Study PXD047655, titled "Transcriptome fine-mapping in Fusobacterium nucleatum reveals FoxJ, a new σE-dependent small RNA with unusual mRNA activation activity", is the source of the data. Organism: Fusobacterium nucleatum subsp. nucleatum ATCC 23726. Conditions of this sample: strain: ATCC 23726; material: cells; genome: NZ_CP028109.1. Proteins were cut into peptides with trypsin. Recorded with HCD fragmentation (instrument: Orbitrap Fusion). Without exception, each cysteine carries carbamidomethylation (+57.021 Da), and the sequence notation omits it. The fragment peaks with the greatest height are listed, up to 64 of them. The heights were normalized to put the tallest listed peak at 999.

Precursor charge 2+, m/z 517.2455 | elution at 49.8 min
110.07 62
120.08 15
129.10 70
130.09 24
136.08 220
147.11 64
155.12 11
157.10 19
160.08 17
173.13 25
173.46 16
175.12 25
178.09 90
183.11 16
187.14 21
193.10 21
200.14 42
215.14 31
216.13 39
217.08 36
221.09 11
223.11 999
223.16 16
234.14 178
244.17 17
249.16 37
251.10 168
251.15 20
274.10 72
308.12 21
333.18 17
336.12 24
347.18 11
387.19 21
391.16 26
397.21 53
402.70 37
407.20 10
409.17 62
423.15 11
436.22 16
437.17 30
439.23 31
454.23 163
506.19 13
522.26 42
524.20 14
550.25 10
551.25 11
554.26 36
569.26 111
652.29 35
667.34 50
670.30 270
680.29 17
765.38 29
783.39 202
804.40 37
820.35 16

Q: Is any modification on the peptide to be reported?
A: No reportable modification.

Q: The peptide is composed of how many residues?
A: 9 residues in total.

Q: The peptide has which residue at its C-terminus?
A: K (lysine).

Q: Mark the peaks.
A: 129.10 -> y1-H2O | 130.09 -> y1-NH3 | 136.08 -> Y immonium | 147.11 -> y1 | 187.14 -> IT-CO internal | 193.10 -> GY-CO internal | 215.14 -> IT internal | 216.13 -> y2-H2O | 217.08 -> TD internal | 221.09 -> GY internal | 223.11 -> a2 | 234.14 -> y2 | 251.10 -> b2 | 274.10 -> TDG internal | 308.12 -> GYS internal | 336.12 -> DGY internal | 387.19 -> ITDG internal | 397.21 -> y3 | 423.15 -> DGYS internal | 436.22 -> y4-H2O | 437.17 -> TDGY internal | 454.23 -> y4 | 551.25 -> y5-H2O | 569.26 -> y5 | 652.29 -> y6-H2O | 670.30 -> y6 | 765.38 -> y7-H2O | 783.39 -> y7

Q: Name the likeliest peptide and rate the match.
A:
1) SYITDGYSK, 0.99
Probable co-eluting peptide: NIHLDTYR, charge 2, m/z 516.27; its peaks: 175.12 -> y1 | 439.23 -> y3 | 554.26 -> y4 | 667.34 -> y5 | 804.40 -> y6